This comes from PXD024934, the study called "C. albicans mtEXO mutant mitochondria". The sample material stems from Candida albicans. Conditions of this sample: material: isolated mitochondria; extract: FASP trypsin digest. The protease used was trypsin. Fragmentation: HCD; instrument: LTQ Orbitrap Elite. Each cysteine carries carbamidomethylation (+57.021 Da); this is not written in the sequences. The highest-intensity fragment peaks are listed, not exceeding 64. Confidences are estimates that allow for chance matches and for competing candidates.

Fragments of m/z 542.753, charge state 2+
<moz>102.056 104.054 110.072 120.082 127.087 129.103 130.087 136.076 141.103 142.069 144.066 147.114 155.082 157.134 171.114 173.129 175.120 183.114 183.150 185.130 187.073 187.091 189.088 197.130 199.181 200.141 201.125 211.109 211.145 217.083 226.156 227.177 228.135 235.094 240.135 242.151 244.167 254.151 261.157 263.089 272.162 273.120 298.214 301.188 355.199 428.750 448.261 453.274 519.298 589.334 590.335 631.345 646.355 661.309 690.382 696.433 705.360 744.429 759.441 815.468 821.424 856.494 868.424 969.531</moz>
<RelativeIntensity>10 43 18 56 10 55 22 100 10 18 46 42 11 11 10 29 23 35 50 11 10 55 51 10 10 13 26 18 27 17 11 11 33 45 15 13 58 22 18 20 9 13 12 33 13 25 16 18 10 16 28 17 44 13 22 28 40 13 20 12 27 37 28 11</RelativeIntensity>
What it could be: {"DTYDAAFGPK": "very strong"}
Modifications: none
Molecular formula: C49H69N11O17
Calculated monoisotopic mass: 1083.4873 Da
Matched intensity: 36%
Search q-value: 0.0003
Source protein: Mitochondrial thiamine pyrophosphate carrier 1 (YHM1, A0A1D8PPR4)
Position in protein: 111-120
Species: Candida albicans
Stretches of unproven order: D1-T2
Explained peaks:
120.082 → imm. F
129.103 → y1-H2O
130.087 → y1-NH3
136.076 → imm. Y
147.114 → y1
189.088 → a2
217.083 → b2
226.156 → y2-H2O
244.167 → y2
301.188 → y3
448.261 → y4
519.298 → y5
590.335 → y6
705.360 → y7
868.424 → y8
Further peaks fit a co-eluting peptide: INPLGNTLNK/2 at m/z 542.31, with b2 228.135, y2 261.157, y5 589.334, y6 646.355, y7 759.441, y8 856.494